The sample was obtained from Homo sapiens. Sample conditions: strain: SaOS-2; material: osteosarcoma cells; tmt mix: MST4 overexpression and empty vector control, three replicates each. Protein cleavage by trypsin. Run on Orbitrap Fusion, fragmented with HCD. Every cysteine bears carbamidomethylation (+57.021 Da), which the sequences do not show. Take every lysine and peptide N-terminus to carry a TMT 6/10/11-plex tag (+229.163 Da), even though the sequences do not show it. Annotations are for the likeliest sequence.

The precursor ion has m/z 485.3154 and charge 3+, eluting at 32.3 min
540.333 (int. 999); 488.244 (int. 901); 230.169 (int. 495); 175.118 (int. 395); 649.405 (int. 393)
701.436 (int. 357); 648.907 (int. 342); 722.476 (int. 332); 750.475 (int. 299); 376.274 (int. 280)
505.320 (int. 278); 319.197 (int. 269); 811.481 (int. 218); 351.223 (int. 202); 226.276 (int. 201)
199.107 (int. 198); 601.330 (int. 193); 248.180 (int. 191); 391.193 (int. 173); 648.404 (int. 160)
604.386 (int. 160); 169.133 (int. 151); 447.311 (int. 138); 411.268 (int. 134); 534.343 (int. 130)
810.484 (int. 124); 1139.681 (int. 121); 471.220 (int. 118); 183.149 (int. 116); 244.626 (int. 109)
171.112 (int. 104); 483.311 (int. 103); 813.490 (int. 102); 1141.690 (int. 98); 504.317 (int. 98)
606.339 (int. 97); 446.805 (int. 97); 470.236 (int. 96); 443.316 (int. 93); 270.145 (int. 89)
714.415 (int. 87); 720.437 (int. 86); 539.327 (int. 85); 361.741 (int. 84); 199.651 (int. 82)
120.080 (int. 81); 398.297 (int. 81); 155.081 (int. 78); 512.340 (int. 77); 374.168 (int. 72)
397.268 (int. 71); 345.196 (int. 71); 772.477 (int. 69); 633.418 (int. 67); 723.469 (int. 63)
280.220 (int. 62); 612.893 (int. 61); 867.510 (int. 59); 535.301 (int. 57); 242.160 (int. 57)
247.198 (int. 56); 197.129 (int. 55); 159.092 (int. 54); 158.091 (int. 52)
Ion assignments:
* 120.080 = immonium F
* 230.169 = tag ion
* 376.274 = y1
* 411.268 = b3++
* 447.311 = y2
* 504.317 = b5++
* 534.343 = y3
* 720.437 = y5
* 867.510 = y6
Peptide candidates:
1. KFSVSAK (0.90)
Elemental formula: C59[13C]12H119N12[15N]3O16; Calculated mass: 1452.9273 Da; Precursor error: -2.0 ppm; Matched intensity: 14%; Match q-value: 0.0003; Source protein: Mitogen-activated protein kinase kinase kinase kinase 3 (MAP4K3, Q8IVH8); Location: 659-665; Organism: Homo sapiens; Neutral mass: 1452.924 Da; Stretches of unproven order: none